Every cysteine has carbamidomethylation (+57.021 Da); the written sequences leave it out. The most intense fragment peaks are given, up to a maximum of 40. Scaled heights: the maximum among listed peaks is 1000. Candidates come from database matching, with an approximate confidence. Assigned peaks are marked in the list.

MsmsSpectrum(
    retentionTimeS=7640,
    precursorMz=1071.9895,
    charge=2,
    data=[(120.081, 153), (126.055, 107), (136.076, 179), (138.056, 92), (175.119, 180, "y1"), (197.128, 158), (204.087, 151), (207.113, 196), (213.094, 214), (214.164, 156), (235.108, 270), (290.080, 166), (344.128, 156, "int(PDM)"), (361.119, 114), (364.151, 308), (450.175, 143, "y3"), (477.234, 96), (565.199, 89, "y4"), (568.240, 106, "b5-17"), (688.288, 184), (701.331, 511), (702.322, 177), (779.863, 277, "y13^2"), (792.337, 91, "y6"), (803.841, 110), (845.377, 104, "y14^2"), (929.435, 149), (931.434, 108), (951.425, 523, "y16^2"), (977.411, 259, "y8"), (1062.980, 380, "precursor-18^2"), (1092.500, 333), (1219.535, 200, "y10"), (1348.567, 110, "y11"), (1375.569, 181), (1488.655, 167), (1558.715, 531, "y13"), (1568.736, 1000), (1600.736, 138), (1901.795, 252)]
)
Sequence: QLPDMPLEELGQQVDCDR [secure, 99%]
Modified residues: only the fixed ones
Molecular formula: C88H143N25O33S2
Bonds covered: 10 of 17
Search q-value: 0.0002
Organism: Homo sapiens
Neutral mass: 2141.964 Da
Residues the ladder does not order: Q1-L2, P3-D4, P6-L7, E9-L10, G11-Q12, Q13-V14, C16-D17

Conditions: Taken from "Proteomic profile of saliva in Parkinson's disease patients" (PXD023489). The sample derives from Homo sapiens. The study asks whether the salivary proteome differs between Parkinson's disease patients and age- and sex-matched healthy controls, as a potential source of biomarkers. Saliva from 24 patients and 15 controls was analysed by label-free LC-MS/MS, and upstream regulators were predicted. Experimental condition: material: saliva. Proteins were proteolysed with trypsin. Instrument of acquisition: Q Exactive.